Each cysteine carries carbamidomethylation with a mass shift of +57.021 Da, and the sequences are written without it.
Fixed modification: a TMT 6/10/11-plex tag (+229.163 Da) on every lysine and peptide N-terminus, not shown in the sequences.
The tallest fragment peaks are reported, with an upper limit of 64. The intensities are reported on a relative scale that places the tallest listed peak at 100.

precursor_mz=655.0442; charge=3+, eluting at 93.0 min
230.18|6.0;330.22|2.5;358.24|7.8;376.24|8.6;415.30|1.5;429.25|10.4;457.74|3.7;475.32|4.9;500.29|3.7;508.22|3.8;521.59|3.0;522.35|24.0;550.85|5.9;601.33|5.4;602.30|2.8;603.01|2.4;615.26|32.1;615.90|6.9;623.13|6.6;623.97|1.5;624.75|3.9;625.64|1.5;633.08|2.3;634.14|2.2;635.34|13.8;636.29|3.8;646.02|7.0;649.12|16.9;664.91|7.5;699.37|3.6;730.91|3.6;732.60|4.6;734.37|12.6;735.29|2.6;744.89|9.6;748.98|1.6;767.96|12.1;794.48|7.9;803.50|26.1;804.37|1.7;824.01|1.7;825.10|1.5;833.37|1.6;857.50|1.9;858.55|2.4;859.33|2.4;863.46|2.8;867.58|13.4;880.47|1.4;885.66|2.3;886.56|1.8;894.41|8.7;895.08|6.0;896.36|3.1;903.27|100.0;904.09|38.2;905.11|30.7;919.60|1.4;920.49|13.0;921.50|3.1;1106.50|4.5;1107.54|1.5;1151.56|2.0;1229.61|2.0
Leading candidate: QAAKGEGEVCVK [99%]
Precursor error: -3.5 ppm | Matched intensity: 44% | Backbone bonds with an ion: 11 of 11 | Taxon: Rattus norvegicus | Precursor neutral mass: 1962.111 Da | Cleavage: one end was not made by the enzyme
Assigned peaks:
230.18|6.0 = unknown;330.22|2.5 = a1;358.24|7.8 = unknown;376.24|8.6 = y1;415.30|1.5 = unknown;429.25|10.4 = b2;457.74|3.7 = b5^2;475.32|4.9 = y2;500.29|3.7 = b3;508.22|3.8 = unknown;521.59|3.0 = unknown;522.35|24.0 = b6^2;550.85|5.9 = b7^2;601.33|5.4 = unknown;602.30|2.8 = unknown;603.01|2.4 = unknown;615.26|32.1 = b8^2;615.90|6.9 = unknown;623.13|6.6 = unknown;623.97|1.5 = unknown;624.75|3.9 = unknown;625.64|1.5 = unknown;633.08|2.3 = unknown;634.14|2.2 = unknown;635.34|13.8 = y3;636.29|3.8 = y3+i;646.02|7.0 = unknown;649.12|16.9 = precursor-18^3;664.91|7.5 = b9^2;699.37|3.6 = unknown;730.91|3.6 = unknown;732.60|4.6 = y9^2;734.37|12.6 = y4;735.29|2.6 = y4+i;744.89|9.6 = b10^2;748.98|1.6 = unknown;767.96|12.1 = y10^2;794.48|7.9 = unknown;803.50|26.1 = y11^2;804.37|1.7 = unknown;824.01|1.7 = unknown;825.10|1.5 = unknown;833.37|1.6 = unknown;857.50|1.9 = b4;858.55|2.4 = unknown;859.33|2.4 = unknown;863.46|2.8 = y5;867.58|13.4 = unknown;880.47|1.4 = unknown;885.66|2.3 = unknown;886.56|1.8 = unknown;894.41|8.7 = unknown;895.08|6.0 = unknown;896.36|3.1 = unknown;903.27|100.0 = unknown;904.09|38.2 = unknown;905.11|30.7 = unknown;919.60|1.4 = unknown;920.49|13.0 = y6;921.50|3.1 = y6+i;1106.50|4.5 = y8;1107.54|1.5 = y8+i;1151.56|2.0 = unknown;1229.61|2.0 = b8

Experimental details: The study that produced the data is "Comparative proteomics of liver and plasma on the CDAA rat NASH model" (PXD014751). Species sampled: Rattus norvegicus. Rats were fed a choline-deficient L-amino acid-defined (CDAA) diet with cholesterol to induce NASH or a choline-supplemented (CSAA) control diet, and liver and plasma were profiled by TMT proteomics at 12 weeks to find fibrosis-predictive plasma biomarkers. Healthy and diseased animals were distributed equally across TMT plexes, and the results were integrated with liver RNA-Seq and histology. Sample details: strain: Han Wistar (RjHan:WI); time: 12 weeks on diet; diet: CDAA and CSAA animals mixed in one TMT plex. Proteins were digested with trypsin. Instrument = Orbitrap Fusion Lumos; fragmentation = CID. MS2 resolution: low (0.5 m/z tolerance).